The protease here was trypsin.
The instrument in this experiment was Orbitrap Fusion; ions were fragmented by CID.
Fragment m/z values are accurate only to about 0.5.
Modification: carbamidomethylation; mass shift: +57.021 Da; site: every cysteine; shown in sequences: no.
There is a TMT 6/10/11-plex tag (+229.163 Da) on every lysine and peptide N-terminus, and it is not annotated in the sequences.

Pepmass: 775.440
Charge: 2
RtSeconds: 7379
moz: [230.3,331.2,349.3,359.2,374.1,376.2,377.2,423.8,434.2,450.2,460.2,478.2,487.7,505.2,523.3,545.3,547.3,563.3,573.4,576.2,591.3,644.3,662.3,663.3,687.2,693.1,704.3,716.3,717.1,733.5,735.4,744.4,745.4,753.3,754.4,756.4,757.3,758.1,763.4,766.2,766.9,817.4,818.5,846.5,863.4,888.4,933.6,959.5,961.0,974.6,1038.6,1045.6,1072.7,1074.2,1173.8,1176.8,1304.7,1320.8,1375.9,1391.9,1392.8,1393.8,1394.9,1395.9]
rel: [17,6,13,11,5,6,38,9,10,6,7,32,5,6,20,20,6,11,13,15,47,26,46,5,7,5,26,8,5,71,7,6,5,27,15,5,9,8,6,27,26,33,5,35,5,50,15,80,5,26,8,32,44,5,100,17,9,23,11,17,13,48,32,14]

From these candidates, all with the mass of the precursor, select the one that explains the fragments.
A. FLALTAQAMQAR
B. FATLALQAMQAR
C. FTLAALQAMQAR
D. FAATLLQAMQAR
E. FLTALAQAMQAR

Answer: C (FTLAALQAMQAR). b and y ions that find a matching peak: 12 for A, 16 for B, 20 for C, 14 for D and 16 for E.

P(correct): 0.99
What each peak is:
| m/z | ion |
|---|---|
| 349.3 | a1 |
| 374.1 | y3 |
| 377.2 | b1 |
| 450.2 | a2 |
| 460.2 | b2-H2O |
| 478.2 | b2 |
| 505.2 | y4 |
| 563.3 | a3 |
| 573.4 | b3-H2O |
| 576.2 | y5 |
| 591.3 | b3 |
| 644.3 | b4-H2O |
| 662.3 | b4 |
| 663.3 | b4 iso1 |
| 687.2 | y6-NH3 |
| 704.3 | y6 |
| 733.5 | b5 |
| 766.2 | precursor-H2O²⁺ |
| 817.4 | y7 |
| 846.5 | b6 |
| 888.4 | y8 |
| 959.5 | y9 |
| 974.6 | b7 |
| 1045.6 | b8 |
| 1072.7 | y10 |
| 1173.8 | y11 |
| 1176.8 | b9 |
| 1304.7 | b10 |
| 1375.9 | b11 |